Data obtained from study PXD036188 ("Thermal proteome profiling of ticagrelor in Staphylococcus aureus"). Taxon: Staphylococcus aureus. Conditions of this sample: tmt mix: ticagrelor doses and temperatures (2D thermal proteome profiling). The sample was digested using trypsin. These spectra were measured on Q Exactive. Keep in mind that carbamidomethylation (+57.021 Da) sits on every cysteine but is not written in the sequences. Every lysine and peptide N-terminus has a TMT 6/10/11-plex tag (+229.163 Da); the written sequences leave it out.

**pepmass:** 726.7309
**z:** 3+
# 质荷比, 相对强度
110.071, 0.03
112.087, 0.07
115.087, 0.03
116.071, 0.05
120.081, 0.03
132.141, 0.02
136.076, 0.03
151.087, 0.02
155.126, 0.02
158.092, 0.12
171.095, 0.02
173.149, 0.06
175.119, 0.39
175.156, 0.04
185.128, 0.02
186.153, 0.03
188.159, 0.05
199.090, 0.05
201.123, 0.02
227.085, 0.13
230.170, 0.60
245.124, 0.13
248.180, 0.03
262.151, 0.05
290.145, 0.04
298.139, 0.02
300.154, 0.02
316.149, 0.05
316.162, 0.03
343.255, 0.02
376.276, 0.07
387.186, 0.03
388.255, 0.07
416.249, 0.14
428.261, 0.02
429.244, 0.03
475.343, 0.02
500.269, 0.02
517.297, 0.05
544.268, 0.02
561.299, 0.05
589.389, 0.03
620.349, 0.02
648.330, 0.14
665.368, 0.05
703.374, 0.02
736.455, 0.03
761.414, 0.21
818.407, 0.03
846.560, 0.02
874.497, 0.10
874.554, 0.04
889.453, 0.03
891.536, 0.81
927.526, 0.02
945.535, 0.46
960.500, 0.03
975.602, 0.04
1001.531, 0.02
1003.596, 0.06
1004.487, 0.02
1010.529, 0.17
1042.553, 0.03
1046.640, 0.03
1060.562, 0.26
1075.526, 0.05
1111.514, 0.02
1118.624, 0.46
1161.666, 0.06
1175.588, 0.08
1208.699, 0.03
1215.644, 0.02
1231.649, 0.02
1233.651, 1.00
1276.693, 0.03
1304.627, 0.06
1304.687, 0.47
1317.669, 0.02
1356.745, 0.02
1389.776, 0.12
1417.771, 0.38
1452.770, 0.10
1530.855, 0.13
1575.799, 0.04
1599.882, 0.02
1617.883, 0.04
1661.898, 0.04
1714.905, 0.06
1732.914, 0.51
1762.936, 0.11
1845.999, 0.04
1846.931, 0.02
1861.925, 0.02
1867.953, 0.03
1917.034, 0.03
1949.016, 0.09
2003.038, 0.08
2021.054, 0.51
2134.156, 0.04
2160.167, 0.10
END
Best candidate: WTKEDDAILSDLASR
Confidence: 99%
Mass error: -1.2 ppm; Cleavages seen: 14 of 14; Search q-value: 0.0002; Observed mass: 2177.171 Da; Order taken from the database: none
Peak identities: b(6) 1233.651 | whole tag 230.170 | b(11) 1732.914 | b(7) 1304.687 | b(5) 1118.624 | y(9) 945.535 | y(1) 175.119 | b(8) 1417.771 | y(10) 1060.562 | y(7) 761.414 | b(1) 416.249 | y(6) 648.330 | b(9) 1530.855 | y(2)-NH3 245.124 | y(1)-NH3 158.092 | a(8) 1389.776 | y(14) 1762.936 | y(8) 874.497 | y(11) 1175.588 | imm R-NH3 112.087 | a(1) 388.255 | b(4) 1003.596 | y(12) 1304.627 | b(11)-H2O 1714.905 | b(2) 517.297 | y(5) 561.299 | y(2) 262.151 | int LSD 316.149 | b(3) 874.554 | a(4) 975.602 | y(13) 1661.898 | b(12) 1845.999 | b(10) 1617.883 | y(3)-NH3 316.162 | int SDLA 387.186 | b(13) 1917.034 | a(7) 1276.693 | y(4)-NH3 429.244 | y(10)-H2O 1042.553 | b(10)-H2O 1599.882 | a(3) 846.560 | y(4)-H2O 428.261 | b(6)-H2O 1215.644 | y(9)-H2O 927.526 | int AI 185.128 | int LSD-H2O 298.139 | int LS 201.123 | int DAI 300.154 | y(5)-NH3 544.268